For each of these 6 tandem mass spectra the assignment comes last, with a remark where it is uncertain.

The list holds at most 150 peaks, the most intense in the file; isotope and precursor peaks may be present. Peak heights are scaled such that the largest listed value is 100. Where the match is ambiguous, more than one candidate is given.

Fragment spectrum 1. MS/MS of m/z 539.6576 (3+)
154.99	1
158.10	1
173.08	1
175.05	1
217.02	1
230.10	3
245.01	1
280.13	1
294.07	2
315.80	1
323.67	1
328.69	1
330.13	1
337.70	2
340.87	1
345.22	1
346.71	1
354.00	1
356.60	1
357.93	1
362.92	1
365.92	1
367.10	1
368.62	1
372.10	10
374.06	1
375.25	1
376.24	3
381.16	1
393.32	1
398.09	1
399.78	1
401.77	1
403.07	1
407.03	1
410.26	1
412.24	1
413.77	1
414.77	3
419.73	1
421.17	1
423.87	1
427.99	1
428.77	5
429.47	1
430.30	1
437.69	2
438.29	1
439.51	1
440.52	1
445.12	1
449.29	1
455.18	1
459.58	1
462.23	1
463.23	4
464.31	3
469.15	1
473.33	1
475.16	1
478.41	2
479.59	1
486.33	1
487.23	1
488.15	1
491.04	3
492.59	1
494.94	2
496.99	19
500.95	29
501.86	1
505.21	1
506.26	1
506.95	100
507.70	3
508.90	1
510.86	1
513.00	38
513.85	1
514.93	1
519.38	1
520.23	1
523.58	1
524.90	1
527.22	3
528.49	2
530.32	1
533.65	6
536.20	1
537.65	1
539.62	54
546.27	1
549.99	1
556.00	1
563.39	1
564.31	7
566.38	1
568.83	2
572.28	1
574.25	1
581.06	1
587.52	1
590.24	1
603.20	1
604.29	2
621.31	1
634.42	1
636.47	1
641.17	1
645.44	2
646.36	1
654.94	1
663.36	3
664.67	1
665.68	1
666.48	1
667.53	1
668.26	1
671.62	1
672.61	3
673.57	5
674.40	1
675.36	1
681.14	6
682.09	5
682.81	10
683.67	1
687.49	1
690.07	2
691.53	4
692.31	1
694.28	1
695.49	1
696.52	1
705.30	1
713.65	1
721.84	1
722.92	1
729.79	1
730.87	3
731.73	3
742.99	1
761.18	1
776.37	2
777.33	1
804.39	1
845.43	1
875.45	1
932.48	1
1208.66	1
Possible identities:
1) [TMT6plex]-K[TMT6plex]SS[Phospho]LVTSK[TMT6plex] (90%)
2) [TMT6plex]-K[TMT6plex]S[Phospho]SLVTSK[TMT6plex] (5%)
Same sequence; the site is what is uncertain.
Cleavages seen: 6 of 7 | Protein: Alpha-endosulfine (ENSA, O43768) | Protein's organism: Homo sapiens | Observed mass: 1615.951 Da | Residues whose order the peaks leave open: K1-S2
Peaks accounted for for the leading candidate:
ion	m/z
b2^2	337.70
b3-98^2	372.10
y1	376.24
b4-98^2	428.77
y2	463.23
precursor-98^3	506.95
b5^2	527.22
precursor-18^3	533.65
y3	564.31
y4-18	645.44
y4-18+i	646.36
y4	663.36
y5	776.37
y5+i	777.33

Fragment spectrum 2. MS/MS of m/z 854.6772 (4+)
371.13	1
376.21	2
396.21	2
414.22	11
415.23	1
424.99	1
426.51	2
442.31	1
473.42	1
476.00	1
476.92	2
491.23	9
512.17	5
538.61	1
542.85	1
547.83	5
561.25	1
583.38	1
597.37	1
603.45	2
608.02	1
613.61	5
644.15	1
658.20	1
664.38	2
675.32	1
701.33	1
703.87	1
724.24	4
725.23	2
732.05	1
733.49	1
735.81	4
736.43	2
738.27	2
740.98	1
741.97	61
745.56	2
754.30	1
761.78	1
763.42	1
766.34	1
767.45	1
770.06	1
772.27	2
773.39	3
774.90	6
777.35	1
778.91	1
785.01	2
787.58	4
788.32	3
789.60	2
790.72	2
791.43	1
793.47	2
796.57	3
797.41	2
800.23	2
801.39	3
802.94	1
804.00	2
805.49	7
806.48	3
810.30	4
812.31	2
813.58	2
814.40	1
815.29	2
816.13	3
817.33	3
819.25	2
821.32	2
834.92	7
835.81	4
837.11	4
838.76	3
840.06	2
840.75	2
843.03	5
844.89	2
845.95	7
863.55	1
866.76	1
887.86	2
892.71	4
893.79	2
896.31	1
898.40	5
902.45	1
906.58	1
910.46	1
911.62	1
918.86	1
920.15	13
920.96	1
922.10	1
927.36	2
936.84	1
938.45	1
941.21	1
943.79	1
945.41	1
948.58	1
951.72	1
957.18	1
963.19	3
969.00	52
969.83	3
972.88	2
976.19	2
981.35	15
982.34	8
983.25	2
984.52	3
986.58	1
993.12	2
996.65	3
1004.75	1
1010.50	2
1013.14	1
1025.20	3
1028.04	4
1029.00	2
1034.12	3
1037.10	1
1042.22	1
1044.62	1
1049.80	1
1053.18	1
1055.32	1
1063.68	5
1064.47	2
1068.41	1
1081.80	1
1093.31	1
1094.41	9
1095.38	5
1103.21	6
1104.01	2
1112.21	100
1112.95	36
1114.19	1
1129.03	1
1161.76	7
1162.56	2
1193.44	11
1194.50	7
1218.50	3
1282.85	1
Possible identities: unknown
Observed mass: 3414.680 Da

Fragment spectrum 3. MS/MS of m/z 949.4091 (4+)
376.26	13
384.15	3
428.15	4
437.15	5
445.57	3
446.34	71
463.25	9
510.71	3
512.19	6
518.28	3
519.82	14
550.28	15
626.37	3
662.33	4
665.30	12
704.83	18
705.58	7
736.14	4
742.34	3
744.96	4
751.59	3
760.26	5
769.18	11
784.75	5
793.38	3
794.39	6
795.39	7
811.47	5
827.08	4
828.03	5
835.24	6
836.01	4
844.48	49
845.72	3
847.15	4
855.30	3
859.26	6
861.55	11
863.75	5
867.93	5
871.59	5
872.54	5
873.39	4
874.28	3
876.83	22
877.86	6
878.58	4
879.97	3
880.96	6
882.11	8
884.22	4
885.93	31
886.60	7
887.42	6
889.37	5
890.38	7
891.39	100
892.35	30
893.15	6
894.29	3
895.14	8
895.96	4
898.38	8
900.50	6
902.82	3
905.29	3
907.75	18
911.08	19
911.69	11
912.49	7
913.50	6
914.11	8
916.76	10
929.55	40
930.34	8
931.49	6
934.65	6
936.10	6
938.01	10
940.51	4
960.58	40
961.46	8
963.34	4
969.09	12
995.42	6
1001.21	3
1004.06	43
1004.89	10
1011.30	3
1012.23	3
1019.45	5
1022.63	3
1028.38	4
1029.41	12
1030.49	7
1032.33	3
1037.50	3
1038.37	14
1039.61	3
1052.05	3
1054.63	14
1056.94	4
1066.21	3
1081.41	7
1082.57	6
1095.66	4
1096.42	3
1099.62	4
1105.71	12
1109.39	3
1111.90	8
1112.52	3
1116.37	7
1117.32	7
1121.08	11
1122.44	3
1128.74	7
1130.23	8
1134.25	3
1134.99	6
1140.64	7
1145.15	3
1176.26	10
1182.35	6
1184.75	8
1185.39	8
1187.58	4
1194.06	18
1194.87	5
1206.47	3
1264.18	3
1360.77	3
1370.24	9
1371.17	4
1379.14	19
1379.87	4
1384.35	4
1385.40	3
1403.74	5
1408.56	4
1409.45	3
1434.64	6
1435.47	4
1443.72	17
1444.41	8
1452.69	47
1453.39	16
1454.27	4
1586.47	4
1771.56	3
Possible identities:
1) [TMT6plex]-T[Phospho]DSFSSM[Oxidation]TSDSDTTSPTGQQPSDAFPEDSSK[TMT6plex] (45%)
2) [TMT6plex]-TDS[Phospho]FSSM[Oxidation]TSDSDTTSPTGQQPSDAFPEDSSK[TMT6plex] (20%)
3) [TMT6plex]-TDSFS[Phospho]SM[Oxidation]TSDSDTTSPTGQQPSDAFPEDSSK[TMT6plex] (15%)
4) [TMT6plex]-TDSFSS[Phospho]M[Oxidation]TSDSDTTSPTGQQPSDAFPEDSSK[TMT6plex] (10%)
Same sequence; the site is what is uncertain.
Protein: Rho GTPase-activating protein 25 (ARHGAP25, P42331) | Protein's organism: Homo sapiens | Observed mass: 3793.607 Da
Peaks accounted for for the leading candidate:
ion	m/z
y1	376.26
b2-98	428.15
y6^2	446.34
y2	463.25
y7^2	519.82
y3	550.28
b4-98	662.33
y4	665.30
y11^2	704.83
b4	760.26
y5	794.39
b13^2	844.48
y14^2	861.55
y6	891.39
y6+i	892.35
y15^2	911.69
b15-18^2	929.55
b16-98^2	938.01
y16^2	960.58
y17^2	1004.06
y7	1038.37
y18^2	1054.63
b19-18^2	1121.08
b19^2	1130.23
b8	1182.35
b20-18^2 or b20-17^2	1185.39
b20^2	1194.06
b24-18^2	1370.24
b24^2	1379.14
y11	1408.56
y11+i	1409.45
b25-18^2	1443.72
b25^2	1452.69
b11-18	1453.39
b11-18+i	1454.27
b12	1586.47

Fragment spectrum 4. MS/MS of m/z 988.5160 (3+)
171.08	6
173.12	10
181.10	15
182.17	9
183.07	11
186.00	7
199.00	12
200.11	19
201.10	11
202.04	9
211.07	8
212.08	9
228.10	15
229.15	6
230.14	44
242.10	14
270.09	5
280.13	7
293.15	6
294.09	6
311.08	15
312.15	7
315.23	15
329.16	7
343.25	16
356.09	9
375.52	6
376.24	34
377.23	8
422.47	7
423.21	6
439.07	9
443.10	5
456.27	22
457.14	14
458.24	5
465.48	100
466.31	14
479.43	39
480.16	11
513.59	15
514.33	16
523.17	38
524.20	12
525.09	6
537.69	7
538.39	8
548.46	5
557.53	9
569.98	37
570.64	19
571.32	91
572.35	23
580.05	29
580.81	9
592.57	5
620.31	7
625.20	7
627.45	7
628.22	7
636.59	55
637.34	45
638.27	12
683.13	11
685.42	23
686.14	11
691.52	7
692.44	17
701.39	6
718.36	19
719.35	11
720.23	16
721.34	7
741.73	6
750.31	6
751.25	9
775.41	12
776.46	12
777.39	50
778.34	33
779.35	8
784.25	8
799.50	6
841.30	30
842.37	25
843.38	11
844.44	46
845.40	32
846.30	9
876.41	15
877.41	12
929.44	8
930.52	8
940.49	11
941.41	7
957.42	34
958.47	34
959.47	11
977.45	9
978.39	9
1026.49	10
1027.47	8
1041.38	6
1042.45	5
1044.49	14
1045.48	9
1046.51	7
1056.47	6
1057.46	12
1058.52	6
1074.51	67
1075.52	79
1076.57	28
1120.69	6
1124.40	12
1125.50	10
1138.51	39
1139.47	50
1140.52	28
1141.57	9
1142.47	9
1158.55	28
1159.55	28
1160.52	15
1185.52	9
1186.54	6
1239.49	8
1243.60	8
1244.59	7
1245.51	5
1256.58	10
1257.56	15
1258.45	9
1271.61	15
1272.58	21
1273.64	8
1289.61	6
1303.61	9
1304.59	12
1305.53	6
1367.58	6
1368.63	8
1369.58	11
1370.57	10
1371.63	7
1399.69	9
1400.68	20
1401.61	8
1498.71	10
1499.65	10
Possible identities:
1) [TMT6plex]-LLDFGS[Phospho]LSNLQVTQPTVGM[Oxidation]NFK[TMT6plex] (75%)
2) [TMT6plex]-LLDFGSLS[Phospho]NLQVTQPTVGM[Oxidation]NFK[TMT6plex] (20%)
Same sequence; the site is what is uncertain.
Protein: Small ribosomal subunit protein eS17 (RPS17, P08708) | Protein's organism: Homo sapiens | Observed mass: 2962.526 Da
Peaks accounted for for the leading candidate:
ion	m/z
a1	315.23
b1	343.25
y1	376.24
y1+i	377.23
b2	456.27
y2	523.17
y2+i	524.20
y8^2	569.98
b3	571.32
b3+i	572.35
y3-17	620.31
y3	637.34
y3+i	638.27
b4	718.36
b4+i	719.35
b5	775.41
y4	784.25
y5	841.30
b6-98	844.44
b6-98+i	845.40
y6	940.49
y6+i	941.41
b7-98	957.42
b8-98	1044.49
b8-98+i	1045.48
y18-98^2	1074.51
y8	1138.51
b9-98	1158.55
b9-17	1239.49
b9	1256.58
b10-98	1271.61
y10	1367.58
b10	1369.58
b10+i	1370.57
b11-98	1399.69

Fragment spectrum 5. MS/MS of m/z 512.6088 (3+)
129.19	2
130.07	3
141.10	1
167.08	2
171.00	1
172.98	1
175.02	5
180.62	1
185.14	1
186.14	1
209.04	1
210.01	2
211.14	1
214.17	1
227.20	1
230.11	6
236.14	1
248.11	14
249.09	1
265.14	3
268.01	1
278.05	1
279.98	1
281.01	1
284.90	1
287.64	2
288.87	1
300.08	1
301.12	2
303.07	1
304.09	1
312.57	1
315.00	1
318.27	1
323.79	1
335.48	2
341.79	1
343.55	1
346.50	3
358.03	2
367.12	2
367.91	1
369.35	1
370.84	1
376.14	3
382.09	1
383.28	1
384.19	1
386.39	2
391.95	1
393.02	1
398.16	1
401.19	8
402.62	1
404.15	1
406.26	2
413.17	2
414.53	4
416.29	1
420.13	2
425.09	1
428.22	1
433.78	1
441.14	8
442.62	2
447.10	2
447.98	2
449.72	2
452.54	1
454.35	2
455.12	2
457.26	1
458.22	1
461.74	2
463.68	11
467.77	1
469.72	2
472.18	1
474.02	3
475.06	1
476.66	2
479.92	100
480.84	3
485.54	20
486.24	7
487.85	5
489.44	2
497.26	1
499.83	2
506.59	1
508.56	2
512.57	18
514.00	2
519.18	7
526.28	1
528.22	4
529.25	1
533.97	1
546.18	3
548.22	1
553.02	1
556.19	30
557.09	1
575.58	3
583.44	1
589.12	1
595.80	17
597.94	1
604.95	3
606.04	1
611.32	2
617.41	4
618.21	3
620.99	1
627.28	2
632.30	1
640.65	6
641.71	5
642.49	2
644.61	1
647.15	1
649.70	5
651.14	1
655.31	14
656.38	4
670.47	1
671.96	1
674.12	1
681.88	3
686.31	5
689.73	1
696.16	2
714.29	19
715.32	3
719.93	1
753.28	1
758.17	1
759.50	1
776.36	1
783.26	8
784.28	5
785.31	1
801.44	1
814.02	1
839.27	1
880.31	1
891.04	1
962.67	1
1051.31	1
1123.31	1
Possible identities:
1) [TMT6plex]-ALAAVPS[Phospho]AGSVQR (80%)
2) [TMT6plex]-ALAAVPSAGS[Phospho]VQR (15%)
Same sequence; the site is what is uncertain.
Protein: Protein scribble homolog (SCRIB, Q14160) | Protein's organism: Homo sapiens | Observed mass: 1534.805 Da
Peaks accounted for for the leading candidate:
ion	m/z
y1	175.02
y8^2	441.14
precursor-98^3	479.92
b3	485.54
y5	546.18
b4	556.19
b4+i	557.09
b5	655.31
b5+i	656.38
y7-98	686.31
y8-98	783.26

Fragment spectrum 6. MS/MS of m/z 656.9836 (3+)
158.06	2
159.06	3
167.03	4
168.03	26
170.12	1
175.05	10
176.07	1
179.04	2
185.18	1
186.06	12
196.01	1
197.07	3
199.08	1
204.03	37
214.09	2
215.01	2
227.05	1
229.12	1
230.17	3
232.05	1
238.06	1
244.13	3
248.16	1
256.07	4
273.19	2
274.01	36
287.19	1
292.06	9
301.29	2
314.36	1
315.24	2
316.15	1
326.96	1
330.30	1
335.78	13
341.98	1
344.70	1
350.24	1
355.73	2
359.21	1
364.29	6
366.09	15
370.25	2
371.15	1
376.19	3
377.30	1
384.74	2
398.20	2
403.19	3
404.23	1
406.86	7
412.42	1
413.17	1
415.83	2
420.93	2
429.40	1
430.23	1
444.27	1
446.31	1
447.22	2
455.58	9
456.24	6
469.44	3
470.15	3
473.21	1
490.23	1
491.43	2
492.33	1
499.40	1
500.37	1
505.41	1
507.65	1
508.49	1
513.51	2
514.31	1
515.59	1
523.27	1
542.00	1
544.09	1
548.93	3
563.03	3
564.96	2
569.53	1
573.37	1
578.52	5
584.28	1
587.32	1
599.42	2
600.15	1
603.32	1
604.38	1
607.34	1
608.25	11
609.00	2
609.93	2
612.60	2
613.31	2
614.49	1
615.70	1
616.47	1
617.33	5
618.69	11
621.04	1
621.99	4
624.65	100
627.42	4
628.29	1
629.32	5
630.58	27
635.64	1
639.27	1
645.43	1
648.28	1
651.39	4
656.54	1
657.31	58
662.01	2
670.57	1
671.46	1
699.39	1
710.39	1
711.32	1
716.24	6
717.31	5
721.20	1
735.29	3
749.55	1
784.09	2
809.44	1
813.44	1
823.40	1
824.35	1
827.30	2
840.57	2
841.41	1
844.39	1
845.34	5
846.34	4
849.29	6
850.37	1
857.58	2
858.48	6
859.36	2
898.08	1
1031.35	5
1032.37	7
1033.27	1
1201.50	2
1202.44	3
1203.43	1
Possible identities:
1) [TMT6plex]-TRNS[Phospho]GIWESPELDR (95%)
Cleavages seen: 8 of 13 | Protein: Rho guanine nucleotide exchange factor 11 (ARHGEF11, O15085) | Protein's organism: Homo sapiens | Observed mass: 1967.929 Da | Residues whose order the peaks leave open: T1-R2, N3-S4, G5-I6, P10-E11, L12-D13
Peaks accounted for:
ion	m/z
imm(W)	159.06
y1	175.05
b2^2	244.13
b3-18^2	292.06
y5^2	315.24
b4-98^2	335.78
b5-98^2	364.29
b4^2	384.74
y3	403.19
b6-98^2	420.93
b8-98^2	578.52
b8-17^2 or b8-18^2	618.69
b9-98^2	621.99
precursor-98^3	624.65
b8^2	627.42
y5	629.32
y6	716.24
y7	845.34
y8	1031.35

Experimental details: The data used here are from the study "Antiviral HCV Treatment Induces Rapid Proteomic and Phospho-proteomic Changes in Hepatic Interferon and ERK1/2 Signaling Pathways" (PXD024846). The sample comes from Homo sapiens. Measured on Orbitrap Fusion. The fragment scans are low resolution (about ±0.5 m/z).